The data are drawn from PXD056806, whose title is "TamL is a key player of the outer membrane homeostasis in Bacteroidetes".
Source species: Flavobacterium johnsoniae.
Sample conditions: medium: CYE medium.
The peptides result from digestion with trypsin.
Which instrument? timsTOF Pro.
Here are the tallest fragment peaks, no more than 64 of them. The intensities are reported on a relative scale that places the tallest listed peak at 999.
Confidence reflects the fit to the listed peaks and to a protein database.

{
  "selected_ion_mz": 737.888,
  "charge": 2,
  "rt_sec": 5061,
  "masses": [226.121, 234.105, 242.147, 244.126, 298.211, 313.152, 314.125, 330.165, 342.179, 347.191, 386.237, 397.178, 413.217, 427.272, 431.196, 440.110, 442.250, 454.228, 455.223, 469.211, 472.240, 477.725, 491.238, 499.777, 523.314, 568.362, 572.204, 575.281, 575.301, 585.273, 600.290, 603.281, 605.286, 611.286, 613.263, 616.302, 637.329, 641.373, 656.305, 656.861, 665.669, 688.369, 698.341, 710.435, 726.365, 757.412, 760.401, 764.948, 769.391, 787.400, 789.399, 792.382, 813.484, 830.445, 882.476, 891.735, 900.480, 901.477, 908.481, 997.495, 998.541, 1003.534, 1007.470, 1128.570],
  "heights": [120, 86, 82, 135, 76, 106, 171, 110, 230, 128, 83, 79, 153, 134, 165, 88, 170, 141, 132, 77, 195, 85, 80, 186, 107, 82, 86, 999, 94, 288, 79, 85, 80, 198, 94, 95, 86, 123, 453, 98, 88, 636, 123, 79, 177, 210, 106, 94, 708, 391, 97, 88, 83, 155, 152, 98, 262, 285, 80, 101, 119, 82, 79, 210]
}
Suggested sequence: AATIDMAIIPMLAGS (very high)
Chemical formula: C64H111N15O20S2
Explained intensity: 56%
Backbone bonds with an ion: 7 of 14
Organism: Flavobacterium johnsoniae
Observed mass: 1473.761 Da
What each peak is: 575.281 -> y6, 769.391 -> b8-H2O, 688.369 -> y7, 656.305 -> b7-H2O, 787.400 -> b8, 585.273 -> b6-H2O, 901.477 -> b9 13C, 900.480 -> b9, 1128.570 -> b11, 472.240 -> b5, 431.196 -> int. IDMA, 413.217 -> int. PMLA, 882.476 -> b9-H2O, 454.228 -> b5-H2O, 244.126 -> b3, 347.191 -> y4, 226.121 -> b3-H2O, 330.165 -> int. TID, 234.105 -> y3, 603.281 -> b6, 242.147 -> int. LAG, 1003.534 -> y10, 298.211 -> int. AII